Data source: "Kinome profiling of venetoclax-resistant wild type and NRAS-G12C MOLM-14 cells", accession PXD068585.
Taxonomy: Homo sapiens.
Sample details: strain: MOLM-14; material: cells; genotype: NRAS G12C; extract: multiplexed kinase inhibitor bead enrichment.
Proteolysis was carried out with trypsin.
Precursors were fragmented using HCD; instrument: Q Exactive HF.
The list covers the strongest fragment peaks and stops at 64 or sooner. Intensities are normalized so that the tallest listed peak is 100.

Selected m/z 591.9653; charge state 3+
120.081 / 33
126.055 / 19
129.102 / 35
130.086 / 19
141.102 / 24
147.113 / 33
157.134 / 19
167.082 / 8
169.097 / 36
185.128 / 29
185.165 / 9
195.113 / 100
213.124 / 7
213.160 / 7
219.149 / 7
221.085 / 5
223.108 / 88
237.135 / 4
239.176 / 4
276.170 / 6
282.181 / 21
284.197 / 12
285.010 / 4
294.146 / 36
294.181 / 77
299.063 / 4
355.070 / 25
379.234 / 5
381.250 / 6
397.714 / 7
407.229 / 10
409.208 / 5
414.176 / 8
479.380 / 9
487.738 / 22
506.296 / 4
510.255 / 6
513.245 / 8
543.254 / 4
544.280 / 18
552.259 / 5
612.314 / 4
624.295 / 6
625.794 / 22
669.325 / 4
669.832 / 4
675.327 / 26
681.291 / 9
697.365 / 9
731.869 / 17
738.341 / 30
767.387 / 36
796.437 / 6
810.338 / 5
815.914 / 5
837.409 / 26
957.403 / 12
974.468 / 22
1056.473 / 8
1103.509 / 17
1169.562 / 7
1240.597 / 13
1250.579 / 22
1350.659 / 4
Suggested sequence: [Acetyl]-TPALVFEHVNNTDFK
Probability: 80%
Close rivals: something unlisted (20%)
Measured neutral mass: 1772.874 Da
Assignments:
y1 +K: 147.11
y2 +F: 294.18
y3 +D: 409.21
y4 +T: 510.26
y5 +N: 624.30
y6 +N: 738.34
y7 +V: 837.41
y8 +H: 974.47
y8^2: 487.74
y9 +E: 1103.51
y9^2: 552.26
y10 +F: 1250.58
y10^2: 625.79
y11^2 +V: 675.33
y12^2 +L: 731.87
y13^2 +A: 767.39
y14^2 +P: 815.91
y14^3: 544.28
y1-H2O: 129.10
y1-NH3: 130.09
y2-H2O: 276.17
y9-H2O^2: 543.25
b2-H2O: 223.11
b3-H2O: 294.15
b4-H2O: 407.23
b5-H2O: 506.30
a2: 213.12
int(PA-CO): 141.10
int(AL-CO): 157.13
int(PA): 169.10
int(AL): 185.13
int(LV-CO): 185.17
int(LV): 213.16
int(HV): 237.14
int(PAL): 282.18
int(ALV): 284.20
int(PALV): 381.25
int(FEH): 414.18
int(VFEH): 513.25
Imm-F: 120.08